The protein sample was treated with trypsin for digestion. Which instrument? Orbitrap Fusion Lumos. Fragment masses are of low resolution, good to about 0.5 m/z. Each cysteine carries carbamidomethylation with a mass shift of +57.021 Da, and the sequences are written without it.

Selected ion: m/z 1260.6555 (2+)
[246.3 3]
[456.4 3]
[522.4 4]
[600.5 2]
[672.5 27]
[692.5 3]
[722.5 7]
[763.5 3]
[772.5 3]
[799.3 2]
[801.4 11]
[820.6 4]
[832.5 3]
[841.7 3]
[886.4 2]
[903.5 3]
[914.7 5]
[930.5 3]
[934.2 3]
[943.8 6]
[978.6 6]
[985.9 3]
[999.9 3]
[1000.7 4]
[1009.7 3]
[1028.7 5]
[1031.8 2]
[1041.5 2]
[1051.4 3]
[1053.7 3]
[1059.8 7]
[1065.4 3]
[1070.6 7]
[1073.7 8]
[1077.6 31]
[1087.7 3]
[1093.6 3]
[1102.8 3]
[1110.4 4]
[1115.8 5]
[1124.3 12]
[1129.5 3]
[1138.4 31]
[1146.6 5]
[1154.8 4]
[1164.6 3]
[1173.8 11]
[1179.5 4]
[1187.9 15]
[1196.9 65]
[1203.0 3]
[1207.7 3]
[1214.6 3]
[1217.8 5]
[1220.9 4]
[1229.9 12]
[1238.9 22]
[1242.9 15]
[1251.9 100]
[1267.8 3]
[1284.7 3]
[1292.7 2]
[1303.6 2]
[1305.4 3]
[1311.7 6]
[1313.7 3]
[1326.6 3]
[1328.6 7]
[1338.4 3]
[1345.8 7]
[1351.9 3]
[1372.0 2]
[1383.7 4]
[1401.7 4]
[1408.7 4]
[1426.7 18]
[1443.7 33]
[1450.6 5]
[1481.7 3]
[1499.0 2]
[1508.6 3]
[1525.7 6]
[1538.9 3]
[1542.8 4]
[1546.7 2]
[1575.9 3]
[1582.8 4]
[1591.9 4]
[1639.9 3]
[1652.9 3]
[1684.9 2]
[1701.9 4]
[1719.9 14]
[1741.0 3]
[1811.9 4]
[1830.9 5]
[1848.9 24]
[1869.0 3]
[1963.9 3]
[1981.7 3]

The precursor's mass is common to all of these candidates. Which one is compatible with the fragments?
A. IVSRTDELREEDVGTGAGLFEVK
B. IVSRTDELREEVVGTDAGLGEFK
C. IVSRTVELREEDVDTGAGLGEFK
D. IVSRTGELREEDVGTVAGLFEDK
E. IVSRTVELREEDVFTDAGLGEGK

IVSRTDELREEDVGTGAGLFEVK, option A.

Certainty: near certain, 99%
Explained peaks: y2 246.3; b4 456.4; y4 522.4; b6 672.5; y6 692.5; y7 763.5; b7 801.4; y8 820.6; y9-H2O 903.5; y10 978.6; b9-NH3 1053.7; b9 1070.6; y11 1077.6; b21^2 1138.4; b22^2 1187.9; precursor-H2O^2 1251.9; y13-H2O 1303.6; b11-NH3 1311.7; b11 1328.6; b12-NH3 1426.7; b12 1443.7; y14 1450.6; b13-NH3 1525.7; b13 1542.8; b14-NH3 1582.8; y16-H2O 1701.9; y16 1719.9; b16-NH3 1741.0; b17-NH3 1811.9; y17-H2O 1830.9; y17 1848.9; b18-NH3 1869.0